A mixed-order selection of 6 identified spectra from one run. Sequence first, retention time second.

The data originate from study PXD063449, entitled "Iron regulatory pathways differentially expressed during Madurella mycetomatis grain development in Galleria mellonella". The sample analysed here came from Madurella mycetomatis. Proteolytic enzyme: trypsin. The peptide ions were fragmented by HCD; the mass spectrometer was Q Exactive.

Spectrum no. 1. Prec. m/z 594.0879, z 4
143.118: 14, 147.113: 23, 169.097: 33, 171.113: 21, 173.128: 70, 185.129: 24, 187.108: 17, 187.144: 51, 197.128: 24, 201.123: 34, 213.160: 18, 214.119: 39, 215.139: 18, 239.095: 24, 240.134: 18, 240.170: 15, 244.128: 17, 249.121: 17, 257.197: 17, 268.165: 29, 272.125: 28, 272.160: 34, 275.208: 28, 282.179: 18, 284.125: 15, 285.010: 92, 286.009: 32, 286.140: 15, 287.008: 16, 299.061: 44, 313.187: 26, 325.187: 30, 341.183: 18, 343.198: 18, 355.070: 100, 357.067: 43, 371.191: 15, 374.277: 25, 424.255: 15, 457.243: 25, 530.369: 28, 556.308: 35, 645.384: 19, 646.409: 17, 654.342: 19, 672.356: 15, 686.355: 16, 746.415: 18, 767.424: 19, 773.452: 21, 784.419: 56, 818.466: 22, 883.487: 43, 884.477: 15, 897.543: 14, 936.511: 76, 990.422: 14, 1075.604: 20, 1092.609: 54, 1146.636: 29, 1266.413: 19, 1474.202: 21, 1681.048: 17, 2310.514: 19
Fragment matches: 147.11 [y1]; 275.21 [y2]; 374.28 [y3]; 530.37 [y5]; 645.38 [y6]; 773.45 [y7]; 936.51 [y8]; 1092.61 [y10]; 343.20 [b3]; 457.24 [b4]; 556.31 [b5]; 784.42 [b7]; 883.49 [b8]; 257.20 [y2-18]; 325.19 [b3-18]; 187.11 [a2]; 272.13 [internal DGV]; 371.19 [internal DGVV]
Call: VDKNVLDVLATIGVYQDGVVKK
Assignment confidence: almost certain
Competing matches: none
Probable second peptide in the scan: TVAVDPALIASSVAEKLDESVKK, charge 4, m/z 593.33; its peaks: 201.12 [b2]; 272.16 [b3]; 654.34 [b7]; 767.42 [b8]; 818.47 [y7]; 1075.60 [y9]; 1146.64 [y10]
Eluted at 73.3 min

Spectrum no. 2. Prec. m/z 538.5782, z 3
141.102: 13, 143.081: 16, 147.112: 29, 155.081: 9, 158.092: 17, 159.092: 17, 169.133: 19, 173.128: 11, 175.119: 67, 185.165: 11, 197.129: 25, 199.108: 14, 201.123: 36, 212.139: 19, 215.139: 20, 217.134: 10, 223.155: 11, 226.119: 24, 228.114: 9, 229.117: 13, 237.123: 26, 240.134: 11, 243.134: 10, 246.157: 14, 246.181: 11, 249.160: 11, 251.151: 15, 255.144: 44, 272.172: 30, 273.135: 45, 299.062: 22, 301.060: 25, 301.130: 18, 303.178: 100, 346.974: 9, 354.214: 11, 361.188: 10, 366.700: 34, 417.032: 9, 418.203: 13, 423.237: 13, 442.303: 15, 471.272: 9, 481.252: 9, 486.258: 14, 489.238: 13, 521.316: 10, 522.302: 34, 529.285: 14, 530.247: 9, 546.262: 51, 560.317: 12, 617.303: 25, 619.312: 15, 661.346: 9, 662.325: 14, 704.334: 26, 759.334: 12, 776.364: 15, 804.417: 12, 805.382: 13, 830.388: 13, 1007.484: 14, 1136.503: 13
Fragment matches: 175.12 [y1]; 303.18 [y2]; 418.20 [y3]; 489.24 [y4]; 546.26 [y5]; 617.30 [y6]; 704.33 [y7]; 805.38 [y8]; 143.08 [b2]; 158.09 [y1-17]; 226.12 [b3-18]
Call: AATYIEC[Carbamidomethyl]TSAGADQR
Assignment confidence: almost certain
Competing matches: none
Eluted at 23.5 min

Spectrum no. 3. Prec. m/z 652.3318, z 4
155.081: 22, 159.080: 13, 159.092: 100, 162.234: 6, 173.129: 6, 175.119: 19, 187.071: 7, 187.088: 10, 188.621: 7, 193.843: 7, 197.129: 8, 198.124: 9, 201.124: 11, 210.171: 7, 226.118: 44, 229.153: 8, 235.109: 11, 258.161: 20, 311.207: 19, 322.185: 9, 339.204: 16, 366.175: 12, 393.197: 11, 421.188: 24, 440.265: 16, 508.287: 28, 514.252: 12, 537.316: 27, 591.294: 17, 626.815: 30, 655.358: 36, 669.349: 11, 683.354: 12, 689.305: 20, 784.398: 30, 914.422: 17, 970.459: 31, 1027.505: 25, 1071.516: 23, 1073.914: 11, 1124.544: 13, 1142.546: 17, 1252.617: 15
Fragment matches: 175.12 [y1]; 322.19 [y2]; 508.29 [y4]; 655.36 [y5]; 784.40 [y6]; 970.46 [y8]; 1071.52 [y9]; 1142.55 [y10]; 366.18 [b3]; 689.31 [b5]; 914.42 [b7]; 1027.51 [b8]; 514.25 [b8(2+)]; 1124.54 [b9]; 591.29 [b10(2+)]; 1252.62 [b11]; 626.82 [b11(2+)]; 683.35 [b12(2+)]; 201.12 [a2]; 155.08 [internal PG]; 187.07 [internal GE]; 198.12 [internal PQ-28]; 226.12 [internal PQ]; 235.11 [internal FS]; 339.20 [internal PQI]; 159.09 [immonium W]
Call: EVHWHPQIPGALVATGEEFSVFR
Assignment confidence: almost certain
Competing matches: none
Eluted at 73.1 min

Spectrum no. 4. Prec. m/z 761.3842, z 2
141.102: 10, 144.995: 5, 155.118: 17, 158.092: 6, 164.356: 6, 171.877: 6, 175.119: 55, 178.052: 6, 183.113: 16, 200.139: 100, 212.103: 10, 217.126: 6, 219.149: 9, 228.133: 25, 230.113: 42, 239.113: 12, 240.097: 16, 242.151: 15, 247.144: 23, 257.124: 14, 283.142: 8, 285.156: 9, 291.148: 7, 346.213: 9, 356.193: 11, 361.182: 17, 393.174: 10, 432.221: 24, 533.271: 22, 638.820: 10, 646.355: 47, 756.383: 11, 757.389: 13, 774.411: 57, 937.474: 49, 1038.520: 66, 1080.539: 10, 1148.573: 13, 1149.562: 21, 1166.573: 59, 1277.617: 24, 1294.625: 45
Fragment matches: 175.12 [y1]; 361.18 [y3]; 432.22 [y4]; 533.27 [y5]; 646.36 [y6]; 774.41 [y7]; 937.47 [y8]; 1038.52 [y9]; 1166.57 [y10]; 1294.63 [y11]; 228.13 [b2]; 356.19 [b3]; 158.09 [y1-17]; 757.39 [y7-17]; 1148.57 [y10-18]; 1149.56 [y10-17]; 1277.62 [y11-17]; 638.82 [y11-18(2+)]; 200.14 [a2]; 212.10 [internal QT-18]; 230.11 [internal QT]; 242.15 [internal IQ]; 257.12 [internal QQ]; 393.17 [internal QTY]
Call: NIQQTYQLTAADR
Assignment confidence: almost certain
Competing matches: none
Eluted at 31.1 min

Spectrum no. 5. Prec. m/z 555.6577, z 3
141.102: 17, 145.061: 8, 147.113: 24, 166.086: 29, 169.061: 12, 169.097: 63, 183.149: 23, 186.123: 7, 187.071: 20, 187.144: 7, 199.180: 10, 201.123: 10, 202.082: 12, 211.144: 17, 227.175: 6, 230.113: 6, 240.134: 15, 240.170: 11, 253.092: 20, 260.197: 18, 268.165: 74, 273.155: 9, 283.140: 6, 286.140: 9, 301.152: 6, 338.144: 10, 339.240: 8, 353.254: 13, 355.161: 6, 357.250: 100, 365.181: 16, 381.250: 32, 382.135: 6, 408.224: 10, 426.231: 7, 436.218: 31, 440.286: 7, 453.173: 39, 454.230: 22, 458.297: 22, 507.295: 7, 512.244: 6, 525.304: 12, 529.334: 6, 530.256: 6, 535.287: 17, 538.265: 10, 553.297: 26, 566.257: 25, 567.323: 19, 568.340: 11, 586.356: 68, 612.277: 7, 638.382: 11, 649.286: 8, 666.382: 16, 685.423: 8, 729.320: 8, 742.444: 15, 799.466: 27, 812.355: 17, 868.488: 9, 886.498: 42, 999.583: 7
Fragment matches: 147.11 [y1]; 260.20 [y2]; 357.25 [y3]; 458.30 [y4]; 529.33 [y5]; 586.36 [y6]; 685.42 [y7]; 742.44 [y8]; 799.47 [y9]; 886.50 [y10]; 999.58 [y11]; 187.07 [b2]; 286.14 [b3]; 454.23 [b5]; 553.30 [b6]; 666.38 [b7]; 339.24 [y3-18]; 440.29 [y4-18]; 568.34 [y6-18]; 868.49 [y10-18]; 169.06 [b2-18]; 365.18 [b4-18]; 436.22 [b5-18]; 535.29 [b6-18]; 426.23 [a5]; 525.30 [a6]; 638.38 [a7]; 141.10 [internal PA-28]; 145.06 [internal SG]; 169.10 [internal PA]; 183.15 [internal PL-28]; 199.18 [internal LI-28]; 201.12 [internal IS]; 202.08 [internal SGG]; 211.14 [internal PL]; 227.18 [internal LI]; 230.11 [internal GAT]; 268.17 [internal VPA]; 301.15 [internal SGGV]; 381.25 [internal PAVL]
Call: EGVPAVLISGGVGATPLK
Assignment confidence: almost certain
Competing matches: none
Eluted at 63.2 min

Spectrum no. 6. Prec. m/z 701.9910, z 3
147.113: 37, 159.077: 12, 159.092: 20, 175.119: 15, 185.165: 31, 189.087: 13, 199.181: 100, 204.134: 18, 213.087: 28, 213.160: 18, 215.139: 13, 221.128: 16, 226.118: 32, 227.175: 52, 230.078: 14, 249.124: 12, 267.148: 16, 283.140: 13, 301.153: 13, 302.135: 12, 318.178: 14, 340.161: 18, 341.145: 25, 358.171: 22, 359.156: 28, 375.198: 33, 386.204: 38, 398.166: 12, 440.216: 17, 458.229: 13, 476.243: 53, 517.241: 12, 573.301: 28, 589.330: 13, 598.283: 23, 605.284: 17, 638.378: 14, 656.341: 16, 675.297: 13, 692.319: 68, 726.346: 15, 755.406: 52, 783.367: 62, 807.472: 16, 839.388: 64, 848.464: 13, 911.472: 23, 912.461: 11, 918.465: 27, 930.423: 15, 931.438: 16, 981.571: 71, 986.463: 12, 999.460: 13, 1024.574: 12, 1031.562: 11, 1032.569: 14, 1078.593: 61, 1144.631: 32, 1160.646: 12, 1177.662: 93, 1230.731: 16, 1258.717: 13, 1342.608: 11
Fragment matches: 147.11 [y1]; 204.13 [y2]; 318.18 [y3]; 375.20 [y4]; 476.24 [y5]; 605.28 [y6]; 692.32 [y7]; 839.39 [y8]; 986.46 [y9]; 386.20 [b4]; 598.28 [b6]; 726.35 [b7]; 783.37 [b8]; 930.42 [b9]; 301.15 [y3-17]; 358.17 [y4-17]; 458.23 [y5-18]; 675.30 [y7-17]; 999.46 [b10-18]; 341.15 [internal PDQ]; 398.17 [internal PDQG]
Call: KAADPDQGFSTFFSETGNGK
Assignment confidence: almost certain
Competing matches: none
Eluted at 48.7 min